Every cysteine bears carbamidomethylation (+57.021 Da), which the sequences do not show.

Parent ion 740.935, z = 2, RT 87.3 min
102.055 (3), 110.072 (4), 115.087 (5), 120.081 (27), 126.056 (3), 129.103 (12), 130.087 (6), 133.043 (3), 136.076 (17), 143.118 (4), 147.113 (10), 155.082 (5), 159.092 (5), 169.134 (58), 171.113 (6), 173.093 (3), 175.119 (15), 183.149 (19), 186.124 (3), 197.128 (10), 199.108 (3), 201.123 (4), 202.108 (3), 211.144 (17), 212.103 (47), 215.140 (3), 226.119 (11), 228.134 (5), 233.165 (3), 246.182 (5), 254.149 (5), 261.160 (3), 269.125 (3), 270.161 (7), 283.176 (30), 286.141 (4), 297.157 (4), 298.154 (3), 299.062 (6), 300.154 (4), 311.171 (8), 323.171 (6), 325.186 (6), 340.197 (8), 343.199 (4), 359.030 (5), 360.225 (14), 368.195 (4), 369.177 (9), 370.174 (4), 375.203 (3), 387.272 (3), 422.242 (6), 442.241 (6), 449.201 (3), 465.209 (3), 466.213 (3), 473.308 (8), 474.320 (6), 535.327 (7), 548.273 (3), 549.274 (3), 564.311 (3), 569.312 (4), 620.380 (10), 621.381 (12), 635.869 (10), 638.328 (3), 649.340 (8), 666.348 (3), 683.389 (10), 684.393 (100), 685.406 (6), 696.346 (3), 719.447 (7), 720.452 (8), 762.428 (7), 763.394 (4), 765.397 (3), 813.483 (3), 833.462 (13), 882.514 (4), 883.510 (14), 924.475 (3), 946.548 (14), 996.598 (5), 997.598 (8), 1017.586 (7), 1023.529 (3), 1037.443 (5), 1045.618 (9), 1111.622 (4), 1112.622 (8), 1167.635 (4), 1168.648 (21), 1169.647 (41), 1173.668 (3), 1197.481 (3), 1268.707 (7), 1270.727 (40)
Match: IPPQVLAIFNAAAR
Confidence: 0.99
Modified residues: none | Chemical formula: C69H113N19O17 | Intensity explained: 34% | Cleavages seen: 9 of 13 | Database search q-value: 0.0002 | Protein match: Uncharacterized protein (Esi_0173_0067, D7FN35) | Measured neutral mass: 1479.855 Da | Stretches of unproven order: F9-A13
Identified fragments:
immonium F 120.081
y(1) 175.119
a(2) 183.149
b(2) 211.144
int(PPQ) 323.171
int(PQV) 325.186
int(IFN) 375.203
int(PPQV) 422.242
b(5) 535.327
y(12)²⁺ 635.869
y(6) 649.340
y(13)²⁺ 684.393
b(7) 719.447
y(7) 762.428
y(8) 833.462
y(9) 946.548
y(10) 1045.618
y(11) 1173.668
y(12) 1270.727
Apparently also in the isolation window: GGPVGDLYVFLNVK, charge 2, m/z 739.41; its peaks: y(1) 147.113, b(3) 212.103, y(2) 246.182, b(4) 311.171, y(3) 360.225, b(5) 368.195, y(4) 473.308, y(5) 620.380, y(7) 882.514, y(10) 1167.635

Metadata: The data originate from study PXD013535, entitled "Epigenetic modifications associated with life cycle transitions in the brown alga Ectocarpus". Species: Ectocarpus siliculosus. The sample: strain: Ec32; material: histones from isolated nuclei; extract: acid-extracted histones, SDS-PAGE gel band, protease digest. Digestion: trypsin. Setup: Q Exactive HF-X, HCD.